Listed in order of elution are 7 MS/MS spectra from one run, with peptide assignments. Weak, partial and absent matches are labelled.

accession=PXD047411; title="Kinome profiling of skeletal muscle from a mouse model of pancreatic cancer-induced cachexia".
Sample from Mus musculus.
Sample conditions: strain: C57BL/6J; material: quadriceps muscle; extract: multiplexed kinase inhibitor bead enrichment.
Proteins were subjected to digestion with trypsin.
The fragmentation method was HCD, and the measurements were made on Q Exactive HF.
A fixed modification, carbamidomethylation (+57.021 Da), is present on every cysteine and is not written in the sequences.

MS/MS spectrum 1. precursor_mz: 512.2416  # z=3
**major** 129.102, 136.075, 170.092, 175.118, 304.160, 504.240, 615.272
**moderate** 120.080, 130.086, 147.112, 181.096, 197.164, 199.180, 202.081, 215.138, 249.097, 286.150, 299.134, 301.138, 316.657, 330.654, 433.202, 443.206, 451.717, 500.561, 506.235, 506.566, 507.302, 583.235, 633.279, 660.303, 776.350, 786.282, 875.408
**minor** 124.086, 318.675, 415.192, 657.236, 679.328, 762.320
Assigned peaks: y1 (175.12), y2 (304.16), y3 (433.20), y4 (504.24), y5 (633.28), y6 (762.32), y7 (875.41), y9 2+ (583.24), b4 (507.30), b5 (660.30), b5 2+ (330.65), b7 2+ (451.72), y2-H2O (286.15), y3-H2O (415.19), y5-H2O (615.27), b7-NH3 2+ (443.21), precursor-H2O 3+ (506.24), precursor-NH3 3+ (506.57)
Proposed peptides:
* KIQHELEEAEER + an aluminium ion in place of three protons (+23.958 Da) (site open) (confidence 45%)
* KLQHELEEAEER and an aluminium ion in place of three protons (+23.958 Da), position not fixed by the fragments (confidence 45%)

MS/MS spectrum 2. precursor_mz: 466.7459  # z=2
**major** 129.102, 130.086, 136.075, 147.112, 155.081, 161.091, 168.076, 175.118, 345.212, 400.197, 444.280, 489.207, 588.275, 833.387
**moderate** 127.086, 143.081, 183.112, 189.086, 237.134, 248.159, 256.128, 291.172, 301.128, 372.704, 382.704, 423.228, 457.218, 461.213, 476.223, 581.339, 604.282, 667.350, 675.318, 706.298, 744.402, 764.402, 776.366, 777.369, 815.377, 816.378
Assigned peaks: y1 (147.11), y2 (248.16), y3 (345.21), y4 (444.28), y5 (581.34), y5 2+ (291.17), y6 (744.40), y6 2+ (372.70), y7 2+ (423.23), b2 (189.09), b4 (489.21), b5 (588.28), y1-H2O (129.10), y1-NH3 (130.09), a2 (161.09), a4 (461.21), HV internal (237.13), YH internal (301.13), YHV internal (400.20), Imm-Y (136.08)
Proposed peptides:
* STYHVPTK (confidence 99%)
Precursor error: +1.0 ppm | Intensity explained: 59% | Source protein: Titin (Ttn, A2ASS6) | Specificity: one end was not made by the enzyme

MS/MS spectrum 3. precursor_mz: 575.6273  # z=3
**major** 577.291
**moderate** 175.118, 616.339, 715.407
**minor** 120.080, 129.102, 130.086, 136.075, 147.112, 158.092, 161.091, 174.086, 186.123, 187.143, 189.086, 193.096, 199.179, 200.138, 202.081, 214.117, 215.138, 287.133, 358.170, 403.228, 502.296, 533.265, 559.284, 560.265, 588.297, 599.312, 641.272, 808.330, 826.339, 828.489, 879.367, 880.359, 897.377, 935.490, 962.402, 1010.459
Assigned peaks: y1 (175.12), y3 (403.23), y4 (502.30), y5 (616.34), y6 (715.41), y7 (828.49), b2 (202.08), b9 (826.34), b10 (897.38), b11 (1010.46), y1-NH3 (158.09), y5-NH3 (599.31), b9-H2O (808.33), b10-H2O (879.37), a2 (174.09)
Proposed peptides:
* NSSGHAQGSAIVNVLDR (confidence 99%)
Precursor error: -0.1 ppm | Intensity explained: 31% | Source protein: Titin (Ttn, A2ASS6)

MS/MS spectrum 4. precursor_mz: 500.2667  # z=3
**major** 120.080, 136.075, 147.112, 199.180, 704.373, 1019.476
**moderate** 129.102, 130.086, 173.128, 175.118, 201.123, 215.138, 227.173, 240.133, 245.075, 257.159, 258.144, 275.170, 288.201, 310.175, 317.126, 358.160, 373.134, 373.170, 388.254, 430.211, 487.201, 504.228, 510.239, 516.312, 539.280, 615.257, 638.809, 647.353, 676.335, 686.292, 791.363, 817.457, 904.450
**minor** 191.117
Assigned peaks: y1 (147.11), y2 (310.18), y4 (539.28), y5 (676.34), y6 (791.36), y7 (904.45), y8 (1019.48), y8 2+ (510.24), b2 (227.17), y1-H2O (129.10), y1-NH3 (130.09), a2 (199.18), Imm-Y (136.08)
Proposed peptides:
* LLAS(-18.01)IDIDHTQYK (confidence 85%)
Precursor error: -3.0 ppm | Intensity explained: 40% | Source protein: Myosin-3 (Myh3, P13541)

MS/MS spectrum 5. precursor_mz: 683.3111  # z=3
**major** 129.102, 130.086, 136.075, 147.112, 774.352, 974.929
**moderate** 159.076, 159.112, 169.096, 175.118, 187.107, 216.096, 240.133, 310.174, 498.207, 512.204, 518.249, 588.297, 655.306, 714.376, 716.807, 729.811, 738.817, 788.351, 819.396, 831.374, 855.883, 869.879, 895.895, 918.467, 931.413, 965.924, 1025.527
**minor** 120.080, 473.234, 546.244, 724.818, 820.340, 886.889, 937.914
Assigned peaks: y1 (147.11), y2 (310.17), y3 (473.23), y9 (1025.53), y15 2+ (774.35), y16 2+ (831.37), y17 2+ (895.90), y18 2+ (931.41), y19 2+ (974.93), b2 (187.11), y1-H2O (129.10), y1-NH3 (130.09), y17-H2O 2+ (886.89), y19-H2O 2+ (965.92), b2-H2O (169.10), b3-H2O (240.13), a2 (159.11), SA internal (159.08), Imm-Y (136.08)
Proposed peptides:
* VSAENAAGVGEPSPATVYYK plus a calcium ion in place of two protons (+37.947 Da), site not determined (confidence 40%)

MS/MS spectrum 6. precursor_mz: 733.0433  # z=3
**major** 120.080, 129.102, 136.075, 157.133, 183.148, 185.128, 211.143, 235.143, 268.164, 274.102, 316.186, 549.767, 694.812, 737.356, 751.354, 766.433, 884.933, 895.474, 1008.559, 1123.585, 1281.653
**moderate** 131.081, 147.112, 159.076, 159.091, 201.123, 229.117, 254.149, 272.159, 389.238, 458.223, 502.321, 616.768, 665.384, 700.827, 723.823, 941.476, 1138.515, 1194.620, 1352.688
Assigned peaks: y3 (316.19), b10 2+ (616.77), b12 2+ (694.81), b13 2+ (751.35), b16 2+ (884.93), b17 2+ (941.48), y2-H2O (201.12), GLP internal (268.16), Imm-F (120.08), Imm-Y (136.08)
Proposed peptides:
* YRGEEEPFHSVGLPIGLPLS (confidence 90%)
Precursor error: -6.1 ppm | Intensity explained: 31% | Source protein: Myomesin 2 (Myom2, Q14BI5) | Specificity: one end was not made by the enzyme

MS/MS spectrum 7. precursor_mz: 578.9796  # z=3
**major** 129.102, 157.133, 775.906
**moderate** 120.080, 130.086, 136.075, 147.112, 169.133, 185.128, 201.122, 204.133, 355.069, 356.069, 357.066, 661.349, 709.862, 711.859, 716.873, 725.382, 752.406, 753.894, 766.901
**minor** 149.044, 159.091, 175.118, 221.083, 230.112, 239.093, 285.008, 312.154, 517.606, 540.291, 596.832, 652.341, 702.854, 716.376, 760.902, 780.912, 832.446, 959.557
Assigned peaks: nothing assigned
Proposed peptides: unassigned